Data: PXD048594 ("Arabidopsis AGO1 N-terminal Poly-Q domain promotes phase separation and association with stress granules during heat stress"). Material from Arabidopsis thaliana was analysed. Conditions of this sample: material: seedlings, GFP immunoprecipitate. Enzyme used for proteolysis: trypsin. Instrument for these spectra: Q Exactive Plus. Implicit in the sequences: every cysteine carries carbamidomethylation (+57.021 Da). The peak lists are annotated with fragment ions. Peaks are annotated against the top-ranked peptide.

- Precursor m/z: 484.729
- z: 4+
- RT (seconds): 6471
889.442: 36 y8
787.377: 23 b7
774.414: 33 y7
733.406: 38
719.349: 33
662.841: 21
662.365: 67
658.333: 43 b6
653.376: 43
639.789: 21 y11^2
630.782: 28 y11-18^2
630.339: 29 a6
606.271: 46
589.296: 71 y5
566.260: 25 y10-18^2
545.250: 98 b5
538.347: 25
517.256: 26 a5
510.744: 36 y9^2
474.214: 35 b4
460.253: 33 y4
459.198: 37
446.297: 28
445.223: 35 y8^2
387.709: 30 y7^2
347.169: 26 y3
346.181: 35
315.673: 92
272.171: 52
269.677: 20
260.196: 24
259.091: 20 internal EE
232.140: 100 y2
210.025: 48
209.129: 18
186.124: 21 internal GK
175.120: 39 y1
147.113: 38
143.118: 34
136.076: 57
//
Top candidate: AMRDAIEEMN[+0.9840]GKELDGR (very high)
Modified residues: deamidation on N10 | Matched intensity: 52% | Bonds covered: 12 of 16 | Precursor neutral mass: 1934.887 Da